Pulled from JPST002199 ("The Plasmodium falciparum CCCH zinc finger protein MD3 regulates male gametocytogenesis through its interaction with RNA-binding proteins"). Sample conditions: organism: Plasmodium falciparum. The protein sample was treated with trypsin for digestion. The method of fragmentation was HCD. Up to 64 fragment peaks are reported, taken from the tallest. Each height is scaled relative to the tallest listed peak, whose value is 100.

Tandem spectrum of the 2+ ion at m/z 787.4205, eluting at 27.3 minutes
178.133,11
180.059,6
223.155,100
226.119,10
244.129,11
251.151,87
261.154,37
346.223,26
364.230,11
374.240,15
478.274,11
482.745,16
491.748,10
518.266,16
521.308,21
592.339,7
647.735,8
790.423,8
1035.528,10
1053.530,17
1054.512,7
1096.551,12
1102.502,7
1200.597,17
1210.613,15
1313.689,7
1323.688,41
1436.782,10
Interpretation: HLLNTSTNTAFLNK
Probability: 0.99
Elemental formula: C69H112N20O22; Intensity explained: 91%; Residues the ladder does not order: T5-T9, N13-K14
Peak labels:
- 261.15: y2
- 374.24: y3
- 521.31: y4
- 592.34: y5
- 1096.55: y10
- 1210.61: y11
- 1323.69: y12
- 1436.78: y13
- 251.15: b2
- 364.23: b3
- 478.27: b4
- 491.75: b9++
- 1053.53: b10
- 1200.60: b11
- 1313.69: b12
- 244.13: y2-NH3
- 790.42: y7-NH3
- 346.22: b3-H2O
- 482.75: b9-H2O++
- 1035.53: b10-H2O
- 518.27: b10-H2O++
- 223.16: a2